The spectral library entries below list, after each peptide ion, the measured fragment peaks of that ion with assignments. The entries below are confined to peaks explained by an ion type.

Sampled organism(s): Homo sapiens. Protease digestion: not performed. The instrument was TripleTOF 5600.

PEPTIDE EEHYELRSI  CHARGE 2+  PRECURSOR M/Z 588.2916
110.07(23) <immonium H>|231.10(7) <a2>|375.24(31) <y3>|378.14(28) <b3-18>|396.15(43) <b3>|
459.25(55) <y7^2>|488.32(32) <y4>|522.74(46) <b8^2>|617.36(22) <y5>|780.43(100) <y6>|
1028.53(15) <y8-18>
ID confidence: 99%

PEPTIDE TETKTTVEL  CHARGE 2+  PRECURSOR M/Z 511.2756
132.10(23) <y1>|203.10(72) <a2>|231.10(62) <b2>|243.13(100) <y2-18>|261.15(15) <y2>|
443.26(11) <y4-18>|460.25(15) <b4>|645.32(14) <b6-17>|743.40(32) <b7-18>|761.40(15) <b7>|
791.44(35) <y7>|872.45(20) <b8-18>|890.44(31) <b8>|1021.54(36) <parent>
ID confidence: 90%